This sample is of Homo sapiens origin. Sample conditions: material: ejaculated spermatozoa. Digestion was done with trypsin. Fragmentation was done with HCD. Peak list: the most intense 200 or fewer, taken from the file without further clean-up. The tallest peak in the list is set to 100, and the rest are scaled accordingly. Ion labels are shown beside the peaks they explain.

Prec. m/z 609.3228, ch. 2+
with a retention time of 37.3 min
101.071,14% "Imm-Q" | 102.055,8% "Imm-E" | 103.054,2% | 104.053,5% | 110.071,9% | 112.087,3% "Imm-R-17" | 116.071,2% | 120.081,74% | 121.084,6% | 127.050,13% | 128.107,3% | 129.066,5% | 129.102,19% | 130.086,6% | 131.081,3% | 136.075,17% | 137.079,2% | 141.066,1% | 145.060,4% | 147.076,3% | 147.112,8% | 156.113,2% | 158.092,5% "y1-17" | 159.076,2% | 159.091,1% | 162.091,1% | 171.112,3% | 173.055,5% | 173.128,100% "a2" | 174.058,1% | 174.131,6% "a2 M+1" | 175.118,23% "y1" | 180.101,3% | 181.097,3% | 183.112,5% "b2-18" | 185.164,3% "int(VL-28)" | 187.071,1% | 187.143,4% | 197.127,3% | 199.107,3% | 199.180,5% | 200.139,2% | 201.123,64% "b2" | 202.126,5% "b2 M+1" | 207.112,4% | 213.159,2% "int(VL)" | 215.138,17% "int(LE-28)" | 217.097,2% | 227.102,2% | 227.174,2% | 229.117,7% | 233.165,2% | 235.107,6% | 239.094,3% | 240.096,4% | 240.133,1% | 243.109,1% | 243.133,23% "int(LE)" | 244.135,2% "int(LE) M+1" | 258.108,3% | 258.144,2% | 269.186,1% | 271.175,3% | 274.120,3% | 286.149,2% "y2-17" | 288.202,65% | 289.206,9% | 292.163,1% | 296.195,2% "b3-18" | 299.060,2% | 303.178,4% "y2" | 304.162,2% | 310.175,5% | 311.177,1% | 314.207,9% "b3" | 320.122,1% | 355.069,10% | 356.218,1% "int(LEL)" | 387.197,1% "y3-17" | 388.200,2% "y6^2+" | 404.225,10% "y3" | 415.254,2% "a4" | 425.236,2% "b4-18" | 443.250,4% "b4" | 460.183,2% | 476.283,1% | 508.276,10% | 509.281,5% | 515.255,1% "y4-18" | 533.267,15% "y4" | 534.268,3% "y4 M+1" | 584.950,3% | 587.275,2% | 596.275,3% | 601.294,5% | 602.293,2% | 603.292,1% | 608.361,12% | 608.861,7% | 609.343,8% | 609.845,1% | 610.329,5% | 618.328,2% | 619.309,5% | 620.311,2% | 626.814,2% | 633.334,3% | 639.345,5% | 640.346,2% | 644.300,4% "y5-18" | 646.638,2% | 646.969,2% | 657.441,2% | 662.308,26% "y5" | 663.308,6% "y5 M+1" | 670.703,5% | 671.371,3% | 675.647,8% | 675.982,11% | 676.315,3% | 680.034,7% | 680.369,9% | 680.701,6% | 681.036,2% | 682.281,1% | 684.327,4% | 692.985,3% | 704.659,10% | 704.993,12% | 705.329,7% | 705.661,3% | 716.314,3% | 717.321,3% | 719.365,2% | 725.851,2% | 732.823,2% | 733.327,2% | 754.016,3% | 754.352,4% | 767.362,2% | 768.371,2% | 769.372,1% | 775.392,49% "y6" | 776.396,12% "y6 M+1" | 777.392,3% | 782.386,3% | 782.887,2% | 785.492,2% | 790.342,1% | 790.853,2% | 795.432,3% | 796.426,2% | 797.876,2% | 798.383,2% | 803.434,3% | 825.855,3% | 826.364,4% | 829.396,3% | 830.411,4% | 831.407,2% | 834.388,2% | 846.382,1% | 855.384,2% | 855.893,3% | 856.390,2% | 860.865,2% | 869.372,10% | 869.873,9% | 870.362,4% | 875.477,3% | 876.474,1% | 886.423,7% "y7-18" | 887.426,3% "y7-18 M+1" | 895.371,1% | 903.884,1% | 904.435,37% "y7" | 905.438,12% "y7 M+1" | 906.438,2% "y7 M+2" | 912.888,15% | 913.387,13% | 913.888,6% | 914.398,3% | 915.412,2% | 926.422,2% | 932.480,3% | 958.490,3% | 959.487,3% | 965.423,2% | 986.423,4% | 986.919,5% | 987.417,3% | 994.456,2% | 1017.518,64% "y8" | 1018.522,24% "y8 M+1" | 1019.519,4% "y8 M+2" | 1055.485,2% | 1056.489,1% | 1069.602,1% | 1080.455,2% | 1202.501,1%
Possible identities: {"TVLELEETQR": 0.99}
Modified residues: none; Formula: C51H88N14O20; Precursor error: +0.9 ppm; Cleavages seen: 8 of 9; Protein match: Coiled-coil domain-containing protein 40 (CCDC40, Q4G0X9); Protein positions: 1015-1024; Protein's organism: Homo sapiens; Observed mass: 1216.631 Da; Order not fixed by the main ion series: T1-V2